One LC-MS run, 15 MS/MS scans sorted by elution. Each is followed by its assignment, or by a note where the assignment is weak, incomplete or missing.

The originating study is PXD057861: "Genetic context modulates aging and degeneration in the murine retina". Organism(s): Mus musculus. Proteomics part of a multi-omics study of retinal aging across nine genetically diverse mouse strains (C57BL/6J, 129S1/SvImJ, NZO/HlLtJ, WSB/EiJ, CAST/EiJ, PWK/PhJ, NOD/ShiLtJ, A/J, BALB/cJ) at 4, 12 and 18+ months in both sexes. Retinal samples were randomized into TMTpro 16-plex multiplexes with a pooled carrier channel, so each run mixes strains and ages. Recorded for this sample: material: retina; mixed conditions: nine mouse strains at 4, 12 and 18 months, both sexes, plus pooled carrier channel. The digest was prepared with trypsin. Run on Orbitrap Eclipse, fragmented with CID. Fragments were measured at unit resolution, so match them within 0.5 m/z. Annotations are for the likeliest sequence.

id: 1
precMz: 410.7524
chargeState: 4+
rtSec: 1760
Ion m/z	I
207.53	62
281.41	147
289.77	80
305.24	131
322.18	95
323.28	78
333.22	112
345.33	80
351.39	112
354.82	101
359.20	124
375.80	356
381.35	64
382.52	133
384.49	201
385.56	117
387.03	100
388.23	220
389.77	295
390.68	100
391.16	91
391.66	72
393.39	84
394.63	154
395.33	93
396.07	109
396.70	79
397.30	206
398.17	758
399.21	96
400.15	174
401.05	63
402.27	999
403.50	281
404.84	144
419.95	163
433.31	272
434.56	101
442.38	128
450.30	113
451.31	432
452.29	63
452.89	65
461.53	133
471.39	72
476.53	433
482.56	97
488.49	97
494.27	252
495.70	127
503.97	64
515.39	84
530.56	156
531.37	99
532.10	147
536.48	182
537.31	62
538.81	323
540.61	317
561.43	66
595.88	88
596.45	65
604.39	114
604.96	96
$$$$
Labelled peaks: [(451.31, "y1+"), (419.95, "y4++"), (476.53, "y5++"), (540.61, "y6++"), (604.39, "y7++"), (433.31, "b1+"), (561.43, "b2+"), (538.81, "b6++"), (452.29, "y1+ 13C")]
Plausible peptides:
  [TMTpro]-QQQIHHIK[TMTpro]	high
Mods: a TMTpro tag on the N-terminus and a TMTpro tag on K8; Precursor mass error: -0.6 ppm; Matched intensity: 21%; Bond coverage: 6 of 7; Order taken from the database: none

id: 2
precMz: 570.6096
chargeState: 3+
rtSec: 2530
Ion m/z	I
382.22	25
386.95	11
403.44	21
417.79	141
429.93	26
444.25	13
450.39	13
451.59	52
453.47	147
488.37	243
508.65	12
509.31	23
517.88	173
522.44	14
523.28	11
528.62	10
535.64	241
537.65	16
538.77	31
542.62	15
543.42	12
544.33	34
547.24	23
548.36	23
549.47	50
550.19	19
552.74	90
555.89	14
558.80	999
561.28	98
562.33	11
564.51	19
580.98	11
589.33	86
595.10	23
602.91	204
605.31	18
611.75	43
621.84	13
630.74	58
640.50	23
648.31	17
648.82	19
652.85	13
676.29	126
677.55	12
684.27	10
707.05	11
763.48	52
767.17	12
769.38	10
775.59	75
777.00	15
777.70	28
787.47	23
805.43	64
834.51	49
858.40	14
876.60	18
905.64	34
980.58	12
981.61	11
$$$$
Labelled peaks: [(488.37, "y4+"), (589.33, "y5+"), (676.29, "y6+"), (805.43, "y7+"), (403.44, "y7++"), (549.47, "b2+"), (763.48, "b4+"), (834.51, "b5+"), (417.79, "b5++"), (905.64, "b6+"), (453.47, "b6++"), (517.88, "b7++"), (561.28, "b8++"), (787.47, "y7-H2O+"), (429.93, "y8-H2O++"), (602.91, "b9-H2O++")]
Plausible peptides:
  [TMTpro]-DEVDAAESTPTDR	high
Mods: a TMTpro tag on the N-terminus; Precursor mass error: -0.4 ppm; Matched intensity: 41%; Bond coverage: 7 of 12; Taxon: Mus musculus; Order taken from the database: D1-E2, V3-D4, P10-R13

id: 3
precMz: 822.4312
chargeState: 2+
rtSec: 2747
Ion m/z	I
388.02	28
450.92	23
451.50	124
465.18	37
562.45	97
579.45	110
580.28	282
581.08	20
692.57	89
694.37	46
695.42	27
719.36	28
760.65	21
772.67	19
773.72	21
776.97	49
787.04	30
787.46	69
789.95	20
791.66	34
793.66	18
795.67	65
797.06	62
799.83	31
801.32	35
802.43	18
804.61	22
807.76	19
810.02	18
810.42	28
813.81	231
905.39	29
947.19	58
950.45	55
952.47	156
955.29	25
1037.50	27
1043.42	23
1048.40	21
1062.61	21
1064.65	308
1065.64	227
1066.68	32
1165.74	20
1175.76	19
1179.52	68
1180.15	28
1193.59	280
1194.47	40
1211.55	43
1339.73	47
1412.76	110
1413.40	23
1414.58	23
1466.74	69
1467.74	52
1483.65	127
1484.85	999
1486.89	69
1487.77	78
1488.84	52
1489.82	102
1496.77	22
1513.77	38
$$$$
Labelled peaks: [(451.50, "y1+"), (579.45, "y2+"), (692.57, "y3+"), (1064.65, "y6+"), (465.18, "b1+"), (580.28, "b2+"), (694.37, "b3+"), (952.47, "b5+"), (1193.59, "b7+"), (804.61, "y4-NH3+"), (1037.50, "a6+"), (562.45, "y2-NH3+ or b2-H2O+"), (813.81, "parent-H2O++"), (695.42, "b3+ 13C"), (1065.64, "y6+ 13C"), (1194.47, "b7+ 13C")]
Plausible peptides:
  [TMTpro]-C[Carbamidomethyl]DNEEIQK[TMTpro]	high
Mods: a TMTpro tag on the N-terminus, carbamidomethylation on C1 and a TMTpro tag on K8; Precursor mass error: -0.2 ppm; Matched intensity: 42%; Bond coverage: 6 of 7; Taxon: Mus musculus; Order taken from the database: none

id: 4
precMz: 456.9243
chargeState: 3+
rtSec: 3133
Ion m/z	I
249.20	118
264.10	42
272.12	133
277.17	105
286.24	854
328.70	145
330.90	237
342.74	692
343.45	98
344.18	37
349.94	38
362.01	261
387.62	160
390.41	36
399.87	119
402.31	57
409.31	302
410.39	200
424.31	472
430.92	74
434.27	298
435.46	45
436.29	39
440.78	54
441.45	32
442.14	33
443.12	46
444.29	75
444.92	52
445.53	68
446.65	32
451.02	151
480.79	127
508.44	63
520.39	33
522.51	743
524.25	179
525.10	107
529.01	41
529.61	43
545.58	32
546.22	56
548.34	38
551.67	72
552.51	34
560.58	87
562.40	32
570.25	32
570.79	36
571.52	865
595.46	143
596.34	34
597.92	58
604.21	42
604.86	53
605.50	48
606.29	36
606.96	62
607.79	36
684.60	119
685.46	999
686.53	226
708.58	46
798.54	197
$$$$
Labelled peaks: [(409.31, "y3+"), (522.51, "y4+"), (685.46, "y5+"), (343.45, "y5++"), (798.54, "y6+"), (399.87, "y6++"), (434.27, "b1+"), (571.52, "b2+"), (286.24, "b2++"), (684.60, "b3+"), (424.31, "b4++"), (480.79, "b5++"), (562.40, "b6++"), (597.92, "b7++"), (451.02, "parent-H2O+++"), (435.46, "b1+ 13C"), (686.53, "y5+ 13C")]
Plausible peptides:
  [TMTpro]-EHLYLYAR	high
Mods: a TMTpro tag on the N-terminus; Precursor mass error: -0.8 ppm; Matched intensity: 58%; Bond coverage: 7 of 7; Taxon: Mus musculus; Order taken from the database: none

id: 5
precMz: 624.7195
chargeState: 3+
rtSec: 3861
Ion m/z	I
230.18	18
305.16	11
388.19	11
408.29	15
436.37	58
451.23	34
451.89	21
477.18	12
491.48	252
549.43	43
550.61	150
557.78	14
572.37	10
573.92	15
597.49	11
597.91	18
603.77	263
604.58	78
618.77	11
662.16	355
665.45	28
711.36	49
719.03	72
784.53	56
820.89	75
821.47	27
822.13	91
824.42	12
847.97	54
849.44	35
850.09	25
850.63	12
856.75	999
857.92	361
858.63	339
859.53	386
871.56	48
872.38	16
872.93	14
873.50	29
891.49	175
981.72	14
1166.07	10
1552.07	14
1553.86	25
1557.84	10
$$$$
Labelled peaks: [(451.23, "y1+"), (550.61, "y2+"), (665.45, "y3+"), (891.49, "y5+"), (719.03, "y7++"), (436.37, "b1+"), (549.43, "b2+"), (981.72, "b3+"), (491.48, "b3++"), (662.16, "b6++"), (711.36, "b7++"), (873.50, "y5-H2O+")]
Plausible peptides:
  [TMTpro]-MIK[TMTpro]PEDVK[TMTpro]	high
Mods: a TMTpro tag on the N-terminus, a TMTpro tag on K3 and a TMTpro tag on K8; Precursor mass error: -0.3 ppm; Matched intensity: 29%; Bond coverage: 6 of 7; Taxon: Mus musculus; Order taken from the database: P4-E5

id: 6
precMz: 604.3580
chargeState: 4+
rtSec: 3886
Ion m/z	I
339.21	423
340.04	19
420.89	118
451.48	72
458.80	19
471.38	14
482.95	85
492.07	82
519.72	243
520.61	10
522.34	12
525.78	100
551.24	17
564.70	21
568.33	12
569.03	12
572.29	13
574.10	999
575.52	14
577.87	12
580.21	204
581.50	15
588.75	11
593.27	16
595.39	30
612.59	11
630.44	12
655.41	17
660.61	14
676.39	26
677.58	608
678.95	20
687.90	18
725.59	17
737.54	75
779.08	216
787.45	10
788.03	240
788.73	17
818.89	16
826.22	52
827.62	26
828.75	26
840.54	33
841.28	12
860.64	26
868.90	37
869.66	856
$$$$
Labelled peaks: [(451.48, "y1+"), (339.21, "y3++"), (840.54, "y4+"), (420.89, "y4++"), (482.95, "b3++"), (737.54, "b8++"), (788.03, "b9++"), (869.66, "b10++"), (678.95, "b7-H2O++"), (779.08, "b9-H2O++"), (860.64, "b10-H2O++"), (580.21, "b5++ or y2+"), (677.58, "y3+ or y9++")]
Plausible peptides:
  [TMTpro]-VQK[TMTpro]PPTDVTYPEK[TMTpro]	high
Mods: a TMTpro tag on the N-terminus, a TMTpro tag on K3 and a TMTpro tag on K13; Precursor mass error: -0.4 ppm; Matched intensity: 60%; Bond coverage: 5 of 12; Taxon: Mus musculus; Order taken from the database: V1-K3, P4-V8, P11-E12

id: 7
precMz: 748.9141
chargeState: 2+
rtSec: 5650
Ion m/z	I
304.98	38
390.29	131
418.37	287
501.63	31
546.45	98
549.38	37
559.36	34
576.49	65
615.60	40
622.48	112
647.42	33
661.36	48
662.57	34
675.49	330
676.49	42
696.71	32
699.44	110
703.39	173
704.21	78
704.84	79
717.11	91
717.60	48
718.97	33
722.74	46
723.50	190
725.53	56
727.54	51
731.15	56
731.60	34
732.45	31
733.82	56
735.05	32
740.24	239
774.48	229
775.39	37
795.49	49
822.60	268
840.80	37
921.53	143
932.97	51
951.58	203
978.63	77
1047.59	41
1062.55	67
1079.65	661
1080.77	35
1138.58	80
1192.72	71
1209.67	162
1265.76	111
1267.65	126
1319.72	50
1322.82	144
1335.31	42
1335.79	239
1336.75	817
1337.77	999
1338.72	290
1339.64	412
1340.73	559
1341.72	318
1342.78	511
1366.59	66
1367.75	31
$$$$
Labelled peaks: [(576.49, "y5+"), (723.50, "y6+"), (822.60, "y7+"), (951.58, "y8+"), (1079.65, "y9+"), (418.37, "b1+"), (546.45, "b2+"), (675.49, "b3+"), (774.48, "b4+"), (921.53, "b5+"), (978.63, "b6+"), (1138.58, "b7+"), (1209.67, "b8+"), (1322.82, "b9+"), (559.36, "y5-NH3+"), (1062.55, "y9-NH3+"), (1192.72, "b8-NH3+"), (390.29, "a1+"), (647.42, "a3+"), (740.24, "parent-H2O++"), (676.49, "b3+ 13C"), (775.39, "b4+ 13C"), (1080.77, "y9+ 13C")]
Plausible peptides:
  [TMTpro]-LQEVFGC[Carbamidomethyl]AIR	high
Mods: a TMTpro tag on the N-terminus and carbamidomethylation on C7; Precursor mass error: -0.4 ppm; Matched intensity: 37%; Bond coverage: 9 of 9; Taxon: Mus musculus; Order taken from the database: none

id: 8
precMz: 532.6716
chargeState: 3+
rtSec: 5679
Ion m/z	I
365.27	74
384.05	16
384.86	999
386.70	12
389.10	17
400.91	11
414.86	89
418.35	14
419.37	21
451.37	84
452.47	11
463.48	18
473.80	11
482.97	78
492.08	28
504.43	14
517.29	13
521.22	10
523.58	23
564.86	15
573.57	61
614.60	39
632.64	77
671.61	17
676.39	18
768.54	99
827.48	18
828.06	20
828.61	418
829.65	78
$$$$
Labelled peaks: [(451.37, "y1+"), (768.54, "y4+"), (384.86, "y4++"), (632.64, "b3+"), (365.27, "b4++"), (828.61, "b5+"), (414.86, "b5++"), (492.08, "b7++"), (573.57, "b8++"), (452.47, "y1+ 13C"), (829.65, "b5+ 13C")]
Plausible peptides:
  [TMTpro]-TLLPVPGYK[TMTpro]	high
Mods: a TMTpro tag on the N-terminus and a TMTpro tag on K9; Precursor mass error: -0.9 ppm; Matched intensity: 84%; Bond coverage: 5 of 8; Taxon: Mus musculus; Order taken from the database: T1-L3, P6-G7

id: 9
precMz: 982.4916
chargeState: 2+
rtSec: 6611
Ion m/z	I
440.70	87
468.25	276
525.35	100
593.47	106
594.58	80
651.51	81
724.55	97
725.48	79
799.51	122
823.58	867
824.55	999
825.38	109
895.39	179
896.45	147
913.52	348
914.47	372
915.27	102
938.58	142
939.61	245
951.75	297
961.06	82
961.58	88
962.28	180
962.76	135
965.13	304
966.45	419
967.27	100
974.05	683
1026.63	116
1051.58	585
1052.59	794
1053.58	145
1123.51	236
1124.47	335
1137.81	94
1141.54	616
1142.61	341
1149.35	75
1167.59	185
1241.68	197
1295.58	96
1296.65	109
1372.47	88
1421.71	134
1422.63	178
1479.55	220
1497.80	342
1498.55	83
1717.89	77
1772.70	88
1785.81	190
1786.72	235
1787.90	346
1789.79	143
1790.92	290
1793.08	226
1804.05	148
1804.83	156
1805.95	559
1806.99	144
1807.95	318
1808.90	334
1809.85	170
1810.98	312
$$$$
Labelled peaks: [(593.47, "y5+"), (468.25, "b1+"), (525.35, "b2+"), (1789.79, "b13+"), (1421.71, "y12-H2O+"), (1422.63, "y12-NH3+"), (1772.70, "b13-NH3+")]
Plausible peptides:
  [TMTpro]-YGQEDIDVM[Oxidation]GLTFR	low
  [TMTpro]-FPC[Carbamidomethyl]DAPGGVEPMARR	very low
Another sequence also explains some of the peaks.

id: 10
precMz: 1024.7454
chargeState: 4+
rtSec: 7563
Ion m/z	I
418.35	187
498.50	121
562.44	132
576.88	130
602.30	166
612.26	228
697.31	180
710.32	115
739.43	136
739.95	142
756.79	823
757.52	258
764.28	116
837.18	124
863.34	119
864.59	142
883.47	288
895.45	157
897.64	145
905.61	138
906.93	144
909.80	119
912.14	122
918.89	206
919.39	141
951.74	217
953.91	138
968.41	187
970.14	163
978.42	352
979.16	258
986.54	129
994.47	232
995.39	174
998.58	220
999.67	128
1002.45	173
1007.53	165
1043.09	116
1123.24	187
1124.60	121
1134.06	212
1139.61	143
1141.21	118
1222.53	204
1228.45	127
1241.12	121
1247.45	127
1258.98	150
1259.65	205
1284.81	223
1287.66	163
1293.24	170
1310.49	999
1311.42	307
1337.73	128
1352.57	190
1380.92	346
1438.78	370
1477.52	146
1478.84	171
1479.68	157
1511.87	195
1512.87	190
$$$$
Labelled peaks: [(602.30, "y6+"), (1139.61, "y10+"), (756.79, "y14++"), (1258.98, "y23++"), (1352.57, "y25++"), (1380.92, "y26++"), (418.35, "b1+"), (710.32, "b3+"), (895.45, "b5+"), (994.47, "b6+"), (1222.53, "b8+"), (978.42, "b15++"), (1293.24, "b21++"), (1134.06, "b18-H2O++"), (697.31, "y7-H2O+ or b10++"), (995.39, "b6+ 13C")]
Plausible peptides:
  [TMTpro]-IYEGQVEVNGGEYNVESIDGQPGAFTC[Carbamidomethyl]YLDAGLAR	fairly high
Mods: a TMTpro tag on the N-terminus and carbamidomethylation on C27; Precursor mass error: +0.8 ppm; Matched intensity: 30%; Bond coverage: 12 of 34; Taxon: Mus musculus; Order taken from the database: Y2-E3, G4-Q5, E7-V8, G11-E12, Y13-V15, E16-Q21, P22-F25, T26-L29, D30-R35

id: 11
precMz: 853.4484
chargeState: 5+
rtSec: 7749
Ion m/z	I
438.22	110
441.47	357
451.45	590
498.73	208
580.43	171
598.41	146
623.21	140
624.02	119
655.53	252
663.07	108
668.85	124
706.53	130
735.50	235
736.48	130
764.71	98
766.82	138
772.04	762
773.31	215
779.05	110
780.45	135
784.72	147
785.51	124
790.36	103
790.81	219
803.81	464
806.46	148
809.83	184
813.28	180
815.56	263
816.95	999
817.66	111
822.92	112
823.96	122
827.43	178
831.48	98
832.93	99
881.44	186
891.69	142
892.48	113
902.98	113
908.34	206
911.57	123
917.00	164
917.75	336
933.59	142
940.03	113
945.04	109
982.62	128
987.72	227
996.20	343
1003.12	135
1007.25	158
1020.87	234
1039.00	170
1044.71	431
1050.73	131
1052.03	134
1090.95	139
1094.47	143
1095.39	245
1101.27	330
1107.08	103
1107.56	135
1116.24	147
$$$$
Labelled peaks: [(451.45, "y1+"), (598.41, "y2+"), (655.53, "y3+"), (784.72, "y4+"), (881.44, "y5+"), (441.47, "y5++"), (772.04, "y11++"), (917.75, "y14++"), (996.20, "y22+++"), (580.43, "y2-H2O+")]
Plausible peptides:
  [Acetyl]-AAPGPVSPEAPFDPSK[TMTpro]PPVIEGFSPTVYSNPEGFK[TMTpro]	fairly high
Mods: acetylation on the N-terminus, a TMTpro tag on K16 and a TMTpro tag on K35; Precursor mass error: -0.4 ppm; Matched intensity: 25%; Bond coverage: 8 of 34; Taxon: Mus musculus; Order taken from the database: A1-D13, P14-E21, G22-S24, P25-N30

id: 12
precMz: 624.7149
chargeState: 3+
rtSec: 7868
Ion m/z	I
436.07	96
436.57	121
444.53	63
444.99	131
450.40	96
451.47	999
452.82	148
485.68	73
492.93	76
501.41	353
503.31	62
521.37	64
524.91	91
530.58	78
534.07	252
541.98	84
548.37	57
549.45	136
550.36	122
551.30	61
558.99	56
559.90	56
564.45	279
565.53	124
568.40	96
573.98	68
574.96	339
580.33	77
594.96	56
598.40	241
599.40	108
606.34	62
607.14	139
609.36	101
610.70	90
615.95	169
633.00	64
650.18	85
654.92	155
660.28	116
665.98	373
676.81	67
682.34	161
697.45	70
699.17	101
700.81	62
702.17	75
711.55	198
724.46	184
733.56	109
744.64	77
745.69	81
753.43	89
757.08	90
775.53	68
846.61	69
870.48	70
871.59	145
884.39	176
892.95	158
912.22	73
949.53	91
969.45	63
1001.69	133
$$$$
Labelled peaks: [(451.47, "y1+"), (564.45, "y2+"), (724.46, "y3+"), (871.59, "y4+"), (549.45, "y6++"), (775.53, "b4+"), (444.99, "b5++"), (1001.69, "b6+"), (501.41, "b6++"), (574.96, "b7++"), (654.92, "b8++"), (711.55, "b9++"), (565.53, "y2+ 13C")]
Plausible peptides:
  [TMTpro]-LPPYLIFC[Carbamidomethyl]IK[TMTpro]	high
Mods: a TMTpro tag on the N-terminus, carbamidomethylation on C8 and a TMTpro tag on K10; Precursor mass error: -0.6 ppm; Matched intensity: 38%; Bond coverage: 6 of 9; Taxon: Mus musculus; Order taken from the database: L1-Y4

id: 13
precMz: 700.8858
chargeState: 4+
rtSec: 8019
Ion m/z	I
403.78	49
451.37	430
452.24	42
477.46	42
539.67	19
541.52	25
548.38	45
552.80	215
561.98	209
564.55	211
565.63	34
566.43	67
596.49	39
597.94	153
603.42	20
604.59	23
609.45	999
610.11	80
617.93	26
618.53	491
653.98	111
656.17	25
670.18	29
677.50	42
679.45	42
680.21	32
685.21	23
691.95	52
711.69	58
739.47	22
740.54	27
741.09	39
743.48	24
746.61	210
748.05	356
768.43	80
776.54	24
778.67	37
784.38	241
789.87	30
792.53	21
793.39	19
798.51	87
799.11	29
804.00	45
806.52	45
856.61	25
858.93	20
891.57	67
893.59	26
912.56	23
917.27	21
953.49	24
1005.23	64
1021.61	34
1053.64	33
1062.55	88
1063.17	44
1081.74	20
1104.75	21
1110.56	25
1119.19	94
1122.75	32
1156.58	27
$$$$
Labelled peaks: [(451.37, "y1+"), (564.55, "y2+"), (677.50, "y3+"), (792.53, "y4+"), (653.98, "y9++"), (804.00, "y12++"), (596.49, "b2+"), (806.52, "b4+"), (953.49, "b5+"), (1081.74, "b6+"), (597.94, "b7++"), (748.05, "b10++"), (798.51, "b11++"), (1062.55, "b16++"), (1119.19, "b17++"), (452.24, "y1+ 13C"), (565.63, "y2+ 13C")]
Plausible peptides:
  [TMTpro]-MC[Carbamidomethyl]PIFQISNVTGENLDLLK[TMTpro]	high
Mods: a TMTpro tag on the N-terminus, carbamidomethylation on C2 and a TMTpro tag on K19; Precursor mass error: -0.7 ppm; Matched intensity: 33%; Bond coverage: 11 of 18; Taxon: Mus musculus; Order taken from the database: M1-C2, P3-I4, S8-V10, G12-L15

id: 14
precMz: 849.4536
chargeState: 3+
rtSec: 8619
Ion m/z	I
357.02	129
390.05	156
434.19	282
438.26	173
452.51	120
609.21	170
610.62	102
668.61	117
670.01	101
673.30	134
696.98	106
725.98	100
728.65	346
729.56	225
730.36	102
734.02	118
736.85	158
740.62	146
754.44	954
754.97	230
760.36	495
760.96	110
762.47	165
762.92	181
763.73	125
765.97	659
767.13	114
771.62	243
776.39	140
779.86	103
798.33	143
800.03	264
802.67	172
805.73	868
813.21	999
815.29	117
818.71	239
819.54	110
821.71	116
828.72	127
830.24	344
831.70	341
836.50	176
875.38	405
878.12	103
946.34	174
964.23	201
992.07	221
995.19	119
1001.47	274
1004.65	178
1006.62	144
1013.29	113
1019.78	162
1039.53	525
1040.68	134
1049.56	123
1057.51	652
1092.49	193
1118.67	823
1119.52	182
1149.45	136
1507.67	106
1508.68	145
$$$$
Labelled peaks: [(434.19, "y5+"), (828.72, "y9+"), (1039.53, "y11+"), (762.47, "b5+"), (875.38, "b6+"), (1004.65, "b7+"), (1118.67, "b8+"), (1507.67, "b11+"), (754.44, "b11++"), (1057.51, "b17++"), (1040.68, "y11+ 13C"), (1119.52, "b8+ 13C")]
Plausible peptides:
  [TMTpro]-FGPGVIENPEYPNPALLSLTGG	fairly high
Mods: a TMTpro tag on the N-terminus; Precursor mass error: +0.0 ppm; Matched intensity: 29%; Bond coverage: 7 of 21; Taxon: Mus musculus; Order taken from the database: F1-V5, P9-Y11, P12-N13, P14-L17, S18-G22

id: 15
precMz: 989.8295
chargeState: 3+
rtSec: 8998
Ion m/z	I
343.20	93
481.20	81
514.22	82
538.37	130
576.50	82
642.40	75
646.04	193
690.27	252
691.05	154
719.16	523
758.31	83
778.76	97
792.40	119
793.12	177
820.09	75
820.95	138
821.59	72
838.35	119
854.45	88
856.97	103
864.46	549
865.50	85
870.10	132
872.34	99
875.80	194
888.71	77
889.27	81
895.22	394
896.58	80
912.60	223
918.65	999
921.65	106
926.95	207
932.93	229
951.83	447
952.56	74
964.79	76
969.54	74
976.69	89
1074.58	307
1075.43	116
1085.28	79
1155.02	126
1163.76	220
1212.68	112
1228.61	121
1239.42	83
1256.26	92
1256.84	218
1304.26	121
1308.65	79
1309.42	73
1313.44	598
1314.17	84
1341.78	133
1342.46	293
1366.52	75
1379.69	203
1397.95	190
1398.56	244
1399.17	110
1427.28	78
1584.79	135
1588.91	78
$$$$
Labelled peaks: [(343.20, "y4+"), (642.40, "y7+"), (1588.91, "y16+"), (576.50, "b3+"), (864.46, "b5+"), (481.20, "b6++"), (1074.58, "b7+"), (1308.65, "b9+"), (1379.69, "b10+"), (719.16, "b11++"), (820.95, "b13++"), (1163.76, "b19++"), (1256.84, "b21++"), (1313.44, "b22++"), (1341.78, "b23++"), (1398.56, "b24++"), (1304.26, "b22-H2O++"), (865.50, "b5+ 13C"), (1075.43, "b7+ 13C")]
Plausible peptides:
  [TMTpro]-SLAC[Carbamidomethyl]QPISFAGFGAEQEDLEGLGLGP	fairly high
Mods: a TMTpro tag on the N-terminus and carbamidomethylation on C4; Precursor mass error: +0.4 ppm; Matched intensity: 36%; Bond coverage: 13 of 25; Taxon: Mus musculus; Order taken from the database: S1-A3, C4-Q5, S8-F9, F12-G13, A14-L19, E20-G21, G25-P26